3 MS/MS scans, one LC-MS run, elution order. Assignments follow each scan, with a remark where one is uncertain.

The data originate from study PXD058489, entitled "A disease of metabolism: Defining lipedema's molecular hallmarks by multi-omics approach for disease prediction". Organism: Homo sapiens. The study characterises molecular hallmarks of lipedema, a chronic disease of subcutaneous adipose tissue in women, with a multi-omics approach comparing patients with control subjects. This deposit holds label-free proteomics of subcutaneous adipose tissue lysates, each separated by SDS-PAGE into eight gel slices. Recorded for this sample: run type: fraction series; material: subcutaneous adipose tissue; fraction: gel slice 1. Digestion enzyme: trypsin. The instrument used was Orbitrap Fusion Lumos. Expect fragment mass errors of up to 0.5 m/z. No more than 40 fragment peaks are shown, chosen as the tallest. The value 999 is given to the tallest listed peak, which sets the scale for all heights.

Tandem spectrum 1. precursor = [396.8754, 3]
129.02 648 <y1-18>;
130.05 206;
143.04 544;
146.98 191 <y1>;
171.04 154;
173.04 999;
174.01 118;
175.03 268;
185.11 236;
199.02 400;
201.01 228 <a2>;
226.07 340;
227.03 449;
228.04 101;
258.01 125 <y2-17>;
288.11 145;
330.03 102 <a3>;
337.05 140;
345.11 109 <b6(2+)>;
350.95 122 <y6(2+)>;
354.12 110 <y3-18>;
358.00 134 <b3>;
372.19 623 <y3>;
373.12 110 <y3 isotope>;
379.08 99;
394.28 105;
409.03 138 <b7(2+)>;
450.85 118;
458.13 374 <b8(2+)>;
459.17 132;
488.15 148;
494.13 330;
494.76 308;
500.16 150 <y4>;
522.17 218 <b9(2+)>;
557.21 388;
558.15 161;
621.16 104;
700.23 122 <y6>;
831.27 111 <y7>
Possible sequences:
* MPEMSIKPQK [probable]
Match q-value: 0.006; Source protein: Neuroblast differentiation-associated protein AHNAK (AHNAK, Q09666)

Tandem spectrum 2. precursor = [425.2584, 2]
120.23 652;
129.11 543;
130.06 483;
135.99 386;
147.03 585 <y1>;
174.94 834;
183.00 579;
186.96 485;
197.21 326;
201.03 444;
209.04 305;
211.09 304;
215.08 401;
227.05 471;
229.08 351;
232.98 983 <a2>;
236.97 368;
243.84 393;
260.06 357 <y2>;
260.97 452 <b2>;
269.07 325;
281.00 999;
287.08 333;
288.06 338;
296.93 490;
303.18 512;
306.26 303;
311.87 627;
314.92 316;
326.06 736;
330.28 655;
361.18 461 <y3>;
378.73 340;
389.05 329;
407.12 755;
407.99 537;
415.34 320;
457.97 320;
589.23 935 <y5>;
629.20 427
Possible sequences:
* FLLDTLK [possible]

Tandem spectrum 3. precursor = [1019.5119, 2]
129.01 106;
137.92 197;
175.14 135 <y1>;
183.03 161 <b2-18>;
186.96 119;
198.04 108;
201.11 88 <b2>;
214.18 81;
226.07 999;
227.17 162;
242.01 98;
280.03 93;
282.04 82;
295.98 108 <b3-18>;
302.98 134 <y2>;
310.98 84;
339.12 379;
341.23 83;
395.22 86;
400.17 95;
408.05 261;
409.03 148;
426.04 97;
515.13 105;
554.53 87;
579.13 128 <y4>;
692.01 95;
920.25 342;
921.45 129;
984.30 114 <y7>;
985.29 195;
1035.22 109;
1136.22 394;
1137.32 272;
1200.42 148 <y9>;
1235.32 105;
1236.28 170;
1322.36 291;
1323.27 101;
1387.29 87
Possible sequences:
* LSIPQLSVTDYEIM[+15.9949]EQR [probable]
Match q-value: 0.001; Source protein: Dystrophin (DMD, P11532)